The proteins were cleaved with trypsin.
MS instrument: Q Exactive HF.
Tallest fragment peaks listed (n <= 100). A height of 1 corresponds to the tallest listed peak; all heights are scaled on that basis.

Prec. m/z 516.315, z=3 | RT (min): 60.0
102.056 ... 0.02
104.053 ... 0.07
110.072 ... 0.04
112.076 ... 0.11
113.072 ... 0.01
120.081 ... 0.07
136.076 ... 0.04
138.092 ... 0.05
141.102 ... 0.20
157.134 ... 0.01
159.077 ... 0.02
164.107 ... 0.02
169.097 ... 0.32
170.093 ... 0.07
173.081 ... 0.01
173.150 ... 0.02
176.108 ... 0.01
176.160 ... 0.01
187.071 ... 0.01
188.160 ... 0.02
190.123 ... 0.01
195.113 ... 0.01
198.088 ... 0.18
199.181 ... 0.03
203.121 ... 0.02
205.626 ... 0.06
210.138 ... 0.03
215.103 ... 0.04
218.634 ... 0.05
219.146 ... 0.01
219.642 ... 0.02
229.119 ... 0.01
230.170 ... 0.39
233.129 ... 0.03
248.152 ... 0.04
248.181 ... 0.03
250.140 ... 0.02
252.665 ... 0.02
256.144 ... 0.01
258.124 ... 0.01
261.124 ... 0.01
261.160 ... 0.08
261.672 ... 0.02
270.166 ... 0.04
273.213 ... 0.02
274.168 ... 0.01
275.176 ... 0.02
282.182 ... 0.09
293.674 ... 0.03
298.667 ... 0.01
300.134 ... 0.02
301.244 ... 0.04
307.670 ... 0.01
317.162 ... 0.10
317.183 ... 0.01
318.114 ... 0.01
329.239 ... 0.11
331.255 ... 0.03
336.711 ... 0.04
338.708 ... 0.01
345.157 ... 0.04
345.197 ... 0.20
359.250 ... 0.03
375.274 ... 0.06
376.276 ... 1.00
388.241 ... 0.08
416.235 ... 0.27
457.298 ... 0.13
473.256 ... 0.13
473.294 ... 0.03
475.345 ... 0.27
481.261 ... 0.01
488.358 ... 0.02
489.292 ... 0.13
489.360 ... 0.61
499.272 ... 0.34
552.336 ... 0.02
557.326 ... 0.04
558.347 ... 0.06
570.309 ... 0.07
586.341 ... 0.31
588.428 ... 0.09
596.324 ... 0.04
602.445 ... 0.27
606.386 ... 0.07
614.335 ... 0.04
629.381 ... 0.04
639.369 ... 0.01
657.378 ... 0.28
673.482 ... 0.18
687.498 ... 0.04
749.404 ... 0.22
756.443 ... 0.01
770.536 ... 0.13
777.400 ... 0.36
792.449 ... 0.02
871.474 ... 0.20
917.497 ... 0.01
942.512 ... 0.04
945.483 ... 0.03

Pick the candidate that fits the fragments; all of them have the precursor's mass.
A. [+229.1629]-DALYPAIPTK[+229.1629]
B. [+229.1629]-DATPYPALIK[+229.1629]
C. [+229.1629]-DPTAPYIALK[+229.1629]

Answer: B

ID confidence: 99%
Peak identities: y1 at 376.276, y2 at 489.360, intact tag at 230.170, b5 at 777.400, b3-H2O at 499.272, internal PA at 169.097, b2 at 416.235, y3 at 602.445, a5 at 749.404, internal PA-CO at 141.102, b1 at 345.197, y4 at 673.482, y5 at 770.536, a3 at 489.292, internal PAL at 282.182, a2 at 388.241, b4 at 614.335, b4-H2O at 596.324, imm Y at 136.076, b7 at 945.483, internal PY-CO at 233.129, y1-NH3 at 359.250, a7 at 917.497, internal PY at 261.124
Probably co-isolated: [+229.1629]-VQEAVDAMVK[+229.1629] (3+, m/z 516.64): b2 at 457.298, y2 at 475.345, b3 at 586.341, y3 at 606.386, b4 at 657.378, b5 at 756.443, y5 at 792.449, b6 at 871.474, b7 at 942.512